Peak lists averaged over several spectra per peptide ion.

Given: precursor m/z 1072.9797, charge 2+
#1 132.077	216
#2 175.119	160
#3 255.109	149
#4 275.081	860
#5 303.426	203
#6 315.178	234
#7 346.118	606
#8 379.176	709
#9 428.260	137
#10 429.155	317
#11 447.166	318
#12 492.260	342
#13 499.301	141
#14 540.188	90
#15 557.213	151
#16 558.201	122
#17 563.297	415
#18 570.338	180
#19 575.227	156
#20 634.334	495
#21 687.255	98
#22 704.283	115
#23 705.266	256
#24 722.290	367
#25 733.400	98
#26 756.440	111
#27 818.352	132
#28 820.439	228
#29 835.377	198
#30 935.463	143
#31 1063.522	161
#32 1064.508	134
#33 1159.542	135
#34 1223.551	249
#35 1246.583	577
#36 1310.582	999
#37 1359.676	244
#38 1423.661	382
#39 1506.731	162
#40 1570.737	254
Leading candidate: NC[Carbamidomethyl]ATQFISC[Carbamidomethyl]QDSVAALGM[Oxidation]R (0.99)
Matched intensity: 93%
Bonds covered: 16 of 18
Protein's organism: Escherichia coli
Fragment matches: [(1310.582, "y12"), (275.081, "b2"), (379.176, "y3"), (346.118, "b3"), (1246.583, "y12-CH4SO"), (634.334, "y6"), (563.297, "y5"), (1423.661, "y13"), (722.290, "b6"), (492.260, "y4"), (447.166, "b4"), (429.155, "b4-H2O"), (705.266, "b6-NH3"), (1570.737, "y14"), (1223.551, "y11"), (1359.676, "y13-CH4SO"), (315.178, "y3-CH4SO"), (820.439, "y8"), (835.377, "b7"), (570.338, "y6-CH4SO"), (1506.731, "y14-CH4SO"), (1063.522, "y10"), (175.119, "y1"), (575.227, "b5"), (557.213, "b5-H2O"), (935.463, "y9"), (499.301, "y5-CH4SO"), (428.260, "y4-CH4SO"), (1159.542, "y11-CH4SO"), (1064.508, "y10 isotope"), (818.352, "b7-NH3"), (558.201, "b5-NH3"), (704.283, "b6-H2O"), (756.440, "y8-CH4SO"), (733.400, "y7")]

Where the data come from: The sample comes from Escherichia coli. Note that fragmentation was by HCD.